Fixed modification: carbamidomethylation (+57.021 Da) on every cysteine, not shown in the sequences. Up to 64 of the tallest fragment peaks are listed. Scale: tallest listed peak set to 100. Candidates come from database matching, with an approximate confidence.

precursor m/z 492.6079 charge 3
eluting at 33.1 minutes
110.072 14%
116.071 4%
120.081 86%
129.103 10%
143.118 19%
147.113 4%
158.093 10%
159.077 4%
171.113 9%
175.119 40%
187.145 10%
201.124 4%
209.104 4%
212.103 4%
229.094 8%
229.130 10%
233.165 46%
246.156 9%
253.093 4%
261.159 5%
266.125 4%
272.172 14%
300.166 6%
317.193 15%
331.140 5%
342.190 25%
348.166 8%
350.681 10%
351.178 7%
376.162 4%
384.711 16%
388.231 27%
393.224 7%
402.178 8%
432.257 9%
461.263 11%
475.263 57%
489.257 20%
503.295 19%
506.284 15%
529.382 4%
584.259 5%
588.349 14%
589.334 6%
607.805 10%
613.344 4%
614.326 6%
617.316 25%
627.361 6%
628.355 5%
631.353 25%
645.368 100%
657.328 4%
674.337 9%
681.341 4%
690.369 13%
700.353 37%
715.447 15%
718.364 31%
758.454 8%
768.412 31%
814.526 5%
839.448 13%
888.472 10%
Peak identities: y7 = 645.37 | Imm-F = 120.08 | y5 = 475.26 | y1 = 175.12 | y4 = 388.23 | a1 = 143.12 | y3 = 317.19 | y6 = 588.35 | y2-NH3 = 229.13 | y1-NH3 = 158.09 | b1 = 171.11 | y2 = 246.16 | y8 = 758.45 | y7-H2O = 627.36 | y3-NH3 = 300.17 | internal-LS = 201.12 | internal-SA = 159.08
Peptide candidates:
1) (ac)-KGNFQTIGLSAAAR - 90%
Elemental formula: C64H106N20O20; Mass error: +8.6 ppm; Backbone bonds with an ion: 9 of 13; Measured neutral mass: 1474.802 Da; Order not fixed by the main ion series: G2-T6

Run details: The analysed material came from Homo sapiens. Tandem mass spectra were obtained by HCD.